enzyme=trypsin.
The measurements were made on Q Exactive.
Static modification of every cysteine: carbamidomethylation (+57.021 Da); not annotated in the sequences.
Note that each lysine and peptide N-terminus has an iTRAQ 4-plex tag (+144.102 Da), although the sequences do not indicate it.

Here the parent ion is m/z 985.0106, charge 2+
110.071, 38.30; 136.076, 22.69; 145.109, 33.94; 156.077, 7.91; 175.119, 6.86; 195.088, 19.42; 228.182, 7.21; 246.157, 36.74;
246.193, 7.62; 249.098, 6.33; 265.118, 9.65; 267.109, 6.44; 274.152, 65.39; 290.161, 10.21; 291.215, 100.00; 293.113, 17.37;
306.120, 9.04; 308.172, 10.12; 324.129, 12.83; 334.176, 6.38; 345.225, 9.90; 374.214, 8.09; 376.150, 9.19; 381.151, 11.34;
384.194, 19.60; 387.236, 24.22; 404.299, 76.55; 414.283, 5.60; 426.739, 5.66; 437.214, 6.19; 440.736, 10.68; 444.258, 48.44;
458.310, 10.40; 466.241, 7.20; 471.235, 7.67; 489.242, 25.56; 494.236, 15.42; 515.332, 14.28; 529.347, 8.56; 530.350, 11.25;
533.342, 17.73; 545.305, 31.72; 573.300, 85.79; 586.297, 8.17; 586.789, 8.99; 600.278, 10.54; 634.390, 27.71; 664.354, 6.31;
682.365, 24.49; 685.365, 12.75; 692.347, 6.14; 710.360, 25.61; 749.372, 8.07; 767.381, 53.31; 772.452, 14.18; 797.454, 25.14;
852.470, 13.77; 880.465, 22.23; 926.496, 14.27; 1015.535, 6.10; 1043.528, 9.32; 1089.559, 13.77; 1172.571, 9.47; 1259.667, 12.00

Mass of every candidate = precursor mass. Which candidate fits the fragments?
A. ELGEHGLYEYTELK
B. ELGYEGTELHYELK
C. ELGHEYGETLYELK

A, which is ELGEHGLYEYTELK. Matched b and y ions stand at 19 for A, 6 for B and 8 for C.

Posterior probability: 99%
Peak assignments:
mz,ion
110.071,imm(H)
136.076,imm(Y)
145.109,cleaved tag
195.088,internal HG
246.157,a1
249.098,internal EH-H2O
265.118,internal YT
267.109,internal EH
274.152,b1
291.215,y1
293.113,internal YE
306.120,internal GEH-H2O
308.172,internal HGL
324.129,internal GEH
334.176,internal GLY
381.151,internal GEHG
387.236,b2
404.299,y2
437.214,internal LGEH
440.736,b7(2+)
444.258,b3
471.235,internal HGLY
515.332,y3-H2O
533.342,y3
545.305,a4
573.300,b4
586.789,b9(2+)
634.390,y4
682.365,a5
692.347,b5-H2O
710.360,b5
749.372,b6-H2O
767.381,b6
797.454,y5
852.470,a7
880.465,b7
926.496,y6
1015.535,a8
1043.528,b8
1089.559,y7
1172.571,b9
1259.667,y9